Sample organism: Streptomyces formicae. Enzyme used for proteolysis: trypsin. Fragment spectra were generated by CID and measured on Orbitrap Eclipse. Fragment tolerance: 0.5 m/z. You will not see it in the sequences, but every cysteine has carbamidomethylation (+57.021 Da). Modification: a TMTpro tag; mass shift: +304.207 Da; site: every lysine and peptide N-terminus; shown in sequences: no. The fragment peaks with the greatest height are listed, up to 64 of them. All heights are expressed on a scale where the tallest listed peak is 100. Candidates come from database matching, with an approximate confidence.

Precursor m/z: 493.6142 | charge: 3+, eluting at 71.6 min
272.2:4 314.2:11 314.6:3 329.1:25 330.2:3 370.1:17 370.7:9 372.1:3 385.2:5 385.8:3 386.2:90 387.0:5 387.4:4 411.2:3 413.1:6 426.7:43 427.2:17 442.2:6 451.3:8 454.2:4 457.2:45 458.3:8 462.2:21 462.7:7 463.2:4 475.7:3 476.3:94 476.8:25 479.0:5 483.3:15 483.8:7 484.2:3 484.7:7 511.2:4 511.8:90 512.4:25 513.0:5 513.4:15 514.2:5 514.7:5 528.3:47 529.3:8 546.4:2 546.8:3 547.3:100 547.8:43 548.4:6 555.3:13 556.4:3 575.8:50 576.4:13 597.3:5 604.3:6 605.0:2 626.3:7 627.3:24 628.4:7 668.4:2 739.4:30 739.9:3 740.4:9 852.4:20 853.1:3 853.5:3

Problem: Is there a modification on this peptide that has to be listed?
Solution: None to report.

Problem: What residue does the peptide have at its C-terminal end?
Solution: R, that is, arginine.

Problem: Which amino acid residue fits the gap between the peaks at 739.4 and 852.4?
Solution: The match is leucine or isoleucine (L/I): gap 113.0, residue mass 113.1.

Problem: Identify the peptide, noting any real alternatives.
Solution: {"FTDAIVAAGGPR": "99%"}

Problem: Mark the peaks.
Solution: y2 = 272.2 | y3 = 329.1 | y4 = 386.2 | y5 = 457.2 | y6 = 528.3 | y7 = 627.3 | y7++ = 314.2 | y8++ = 370.7 | b3 = 668.4 | b4 = 739.4 | b5 = 852.4 | b6++ = 476.3 | b7++ = 511.8 | b8++ = 547.3 | b9++ = 575.8 | b10++ = 604.3 | y5 isotope = 458.3 | y6 isotope = 529.3 | y7 isotope = 628.4

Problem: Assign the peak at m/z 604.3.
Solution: Ion b10++ is the peak at m/z 604.3: the first 10 residues (FTDAIVAAGG), charge 2+.

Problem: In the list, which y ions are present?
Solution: y2, y3, y4, y5, y6, y7 and y8.

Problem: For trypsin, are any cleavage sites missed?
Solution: The peptide contains none.